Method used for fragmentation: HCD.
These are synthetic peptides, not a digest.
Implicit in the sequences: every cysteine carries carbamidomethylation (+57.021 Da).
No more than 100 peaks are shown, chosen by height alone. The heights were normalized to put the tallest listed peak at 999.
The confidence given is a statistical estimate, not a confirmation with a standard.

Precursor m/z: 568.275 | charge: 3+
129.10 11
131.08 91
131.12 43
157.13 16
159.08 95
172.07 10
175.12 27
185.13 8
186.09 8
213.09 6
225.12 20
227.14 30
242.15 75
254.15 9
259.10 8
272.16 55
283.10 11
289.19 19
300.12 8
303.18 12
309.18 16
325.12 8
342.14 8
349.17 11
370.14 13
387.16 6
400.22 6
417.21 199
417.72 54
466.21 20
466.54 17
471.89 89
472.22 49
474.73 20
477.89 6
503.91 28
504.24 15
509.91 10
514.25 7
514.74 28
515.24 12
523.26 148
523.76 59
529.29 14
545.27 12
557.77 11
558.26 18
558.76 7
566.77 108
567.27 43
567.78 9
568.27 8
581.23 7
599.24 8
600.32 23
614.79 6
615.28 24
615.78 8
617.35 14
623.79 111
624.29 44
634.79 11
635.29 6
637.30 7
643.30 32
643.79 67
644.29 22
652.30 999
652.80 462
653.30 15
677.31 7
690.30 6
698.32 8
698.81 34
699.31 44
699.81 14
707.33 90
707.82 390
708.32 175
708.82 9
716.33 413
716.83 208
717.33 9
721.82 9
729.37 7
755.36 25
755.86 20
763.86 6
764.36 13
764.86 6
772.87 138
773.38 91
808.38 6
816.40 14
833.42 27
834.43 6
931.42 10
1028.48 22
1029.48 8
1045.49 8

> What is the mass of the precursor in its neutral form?
The m/z less the proton mass (1.00728), all multiplied by 3, is 1701.803 Da.

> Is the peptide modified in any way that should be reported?
No, nothing to report.

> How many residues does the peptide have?
16 residues in total.

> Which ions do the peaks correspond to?
175.12 = y1 +R, 303.18 = y2 +Q, 617.35 = y5 +ASR, 309.18 = y5^2, 833.42 = y7 +SE, 417.21 = y7^2, 474.73 = y8^2 +D, 1045.49 = y9 +P, 523.26 = y9^2, 623.79 = y11^2 +NS, 652.30 = y12^2 +G, 716.33 = y13^2 +Q, 477.89 = y13^3, 772.87 = y14^2 +L, 159.08 = b2 +SA, 272.16 = b3 +L, 400.22 = b4 +Q, 529.29 = y4-NH3, 600.32 = y5-NH3, 729.37 = y6-NH3, 816.40 = y7-NH3, 931.42 = y8-NH3, 466.21 = y8-NH3^2, 1028.48 = y9-NH3, 514.25 = y9-H2O^2, 514.74 = y9-NH3^2, 557.77 = y10-H2O^2, 558.26 = y10-NH3^2, 614.79 = y11-H2O^2, 615.28 = y11-NH3^2, 643.30 = y12-H2O^2, 643.79 = y12-NH3^2, 707.33 = y13-H2O^2, 707.82 = y13-NH3^2, 763.86 = y14-H2O^2, 764.36 = y14-NH3^2, 254.15 = b3-H2O, 131.08 = a2, 568.27 = precursor^3, 157.13 = int. AL-CO, 172.07 = int. GN, 185.13 = int. AL, 186.09 = int. QG, 213.09 = int. PD, 242.15 = int. LQ, 259.10 = int. GNS, 387.16 = int. QGNS, 417.72 = y7^2 iso1, 515.24 = y9-NH3^2 iso1, 523.76 = y9^2 iso1, 558.76 = y10-NH3^2 iso1, 615.78 = y11-NH3^2 iso1, 624.29 = y11^2 iso1, 644.29 = y12-NH3^2 iso1, 652.80 = y12^2 iso1, 653.30 = y12^2 iso2, 708.32 = y13-NH3^2 iso1, 708.82 = y13-NH3^2 iso2, 716.83 = y13^2 iso1, 717.33 = y13^2 iso2, 764.86 = y14-NH3^2 iso1, 773.38 = y14^2 iso1, 834.43 = y7 iso1, 1029.48 = y9-NH3 iso1

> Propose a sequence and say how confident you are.
SALQGNSPDSEASRQR - almost certain, 99%